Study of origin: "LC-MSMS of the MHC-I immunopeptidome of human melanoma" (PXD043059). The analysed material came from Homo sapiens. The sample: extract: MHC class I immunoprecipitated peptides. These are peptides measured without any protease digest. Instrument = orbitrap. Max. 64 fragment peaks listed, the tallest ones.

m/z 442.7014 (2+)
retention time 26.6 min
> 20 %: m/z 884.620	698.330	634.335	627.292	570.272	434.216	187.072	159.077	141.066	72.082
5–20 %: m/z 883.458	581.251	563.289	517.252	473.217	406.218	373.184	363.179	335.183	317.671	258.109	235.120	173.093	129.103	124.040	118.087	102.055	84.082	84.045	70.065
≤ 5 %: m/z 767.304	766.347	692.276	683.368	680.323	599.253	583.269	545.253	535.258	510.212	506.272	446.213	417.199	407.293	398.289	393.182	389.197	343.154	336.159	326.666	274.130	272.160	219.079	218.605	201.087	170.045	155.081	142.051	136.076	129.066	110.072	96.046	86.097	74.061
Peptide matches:
#1 GEAGPHAM(ox)V: 99%
Molecular formula: C36H57N11O13S
Matched intensity: 64%
Bond coverage: 6 of 8
Taxon: Homo sapiens
Precursor neutral mass: 883.388 Da
Residues the ladder does not order: G1-E2, A7-M8
Peak annotations:
159.077	a2
187.072	b2
698.330	y7
627.292	y6
72.082	immonium V
634.335	y7-CH4SO
570.272	y5
363.179	internal AGPH
102.055	immonium E
70.065	immonium P
118.087	y1
473.217	y4
258.109	b3
235.120	internal PH
173.093	internal EA-CO
84.045	immonium E-H2O
110.072	immonium H
201.087	internal EA
506.272	y5-CH4SO
336.159	y3
155.081	internal GP
129.066	internal AG
272.160	y3-CH4SO
219.079	internal AM(ox)